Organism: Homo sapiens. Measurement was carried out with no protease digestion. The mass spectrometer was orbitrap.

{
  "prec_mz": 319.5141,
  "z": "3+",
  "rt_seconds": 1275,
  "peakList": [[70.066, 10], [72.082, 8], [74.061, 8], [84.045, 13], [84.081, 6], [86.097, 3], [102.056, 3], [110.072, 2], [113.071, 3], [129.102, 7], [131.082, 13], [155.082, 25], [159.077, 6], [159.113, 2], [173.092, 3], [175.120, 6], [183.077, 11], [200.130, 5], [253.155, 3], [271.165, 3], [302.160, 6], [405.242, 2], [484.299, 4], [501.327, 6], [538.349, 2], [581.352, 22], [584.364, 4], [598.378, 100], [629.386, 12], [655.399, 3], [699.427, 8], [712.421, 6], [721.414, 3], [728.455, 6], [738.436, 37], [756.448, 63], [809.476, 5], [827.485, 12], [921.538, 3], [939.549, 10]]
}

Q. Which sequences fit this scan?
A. EAGTPGRLR
Est. probability: 99%

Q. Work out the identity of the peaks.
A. 70.066 P immonium, 74.061 T immonium, 84.045 E-H2O immonium, 86.097 L/I immonium, 102.056 a1, 131.082 int(GT-CO), 155.082 int(PG), 159.077 int(GT), 173.092 a2, 175.120 y1, 183.077 b2-H2O, 405.242 y8-H2O++, 484.299 y4-NH3, 501.327 y4, 581.352 y5-NH3, 598.378 y5, 699.427 y6, 738.436 y7-H2O, 756.448 y7, 809.476 y8-H2O, 827.485 y8